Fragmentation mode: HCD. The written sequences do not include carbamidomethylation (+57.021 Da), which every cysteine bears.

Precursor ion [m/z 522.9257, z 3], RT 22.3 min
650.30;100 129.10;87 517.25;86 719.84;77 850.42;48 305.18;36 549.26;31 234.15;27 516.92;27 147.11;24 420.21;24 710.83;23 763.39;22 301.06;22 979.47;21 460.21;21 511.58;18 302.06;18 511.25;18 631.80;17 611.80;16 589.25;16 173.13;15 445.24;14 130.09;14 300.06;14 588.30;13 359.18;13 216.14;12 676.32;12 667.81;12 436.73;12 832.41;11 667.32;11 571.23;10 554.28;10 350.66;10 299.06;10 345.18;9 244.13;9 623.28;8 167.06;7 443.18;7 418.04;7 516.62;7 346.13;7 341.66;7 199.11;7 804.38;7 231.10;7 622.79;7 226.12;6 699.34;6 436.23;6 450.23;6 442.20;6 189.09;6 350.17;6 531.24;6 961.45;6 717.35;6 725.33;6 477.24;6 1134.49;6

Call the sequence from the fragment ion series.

Neutral mass 1565.755 Da (precursor m/z 522.9257, 3+).

y series, reading in from the C-terminus, initial value water plus a proton (19.018):
y1 147.11: +128.09 = K
y2 234.15: +87.04 = S
y3 305.18: +71.03 = A
y4 420.21: +115.03 = D
y5 549.26: +129.05 = E
y6 650.30: +101.04 = T
y7 763.39: +113.09 = L/I
y8 850.42: +87.03 = S
y9 979.47: +129.05 = E
How far from the last y ion to MH+? 587.29 = an unresolved gap

From a start of one proton (1.007), the b ions read from the N-terminal end:
b2 216.14: +215.13 = a gap that may be K + S (this step gives no order)
b3 345.18: +129.04 = E
b4 460.21: +115.03 = D
b5 588.30: +128.09 = K
b6 717.35: +129.05 = E
b7 804.38: +87.03 = S

So far the sequence reads [gap 215.13]EDKESLTEDASK, with masses in place of the unread parts. L = Leu or Ile.

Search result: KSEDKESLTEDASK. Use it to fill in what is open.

215.13 = KS (calculated 215.127)
Peptide mass: 1565.742 Da (calculated).

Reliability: very high, 99%
Fragment matches: [(129.10, "y1-H2O"), (130.09, "y1-NH3"), (147.11, "y1"), (199.11, "b2-NH3"), (216.14, "b2"), (231.10, "TE internal"), (234.15, "y2"), (244.13, "DK internal"), (305.18, "y3"), (345.18, "b3"), (346.13, "TED internal"), (350.17, "b6-H2O^2"), (350.66, "b6-NH3^2"), (359.18, "b6^2"), (420.21, "y4"), (442.20, "b4-H2O"), (443.18, "b4-NH3"), (450.23, "b8-H2O^2"), (460.21, "b4"), (516.92, "p-H2O^3"), (517.25, "p-NH3^3"), (531.24, "y5-H2O"), (549.26, "y5"), (554.28, "y10^2"), (588.30, "b5"), (611.80, "y11^2"), (622.79, "b11-H2O^2"), (623.28, "b11-NH3^2"), (631.80, "b11^2"), (650.30, "y6"), (667.32, "b12^2"), (667.81, "y12-NH3^2"), (676.32, "y12^2"), (699.34, "b6-H2O"), (710.83, "b13^2"), (717.35, "b6"), (719.84, "y13^2"), (763.39, "y7"), (804.38, "b7"), (832.41, "y8-H2O"), (850.42, "y8"), (961.45, "y9-H2O"), (979.47, "y9")]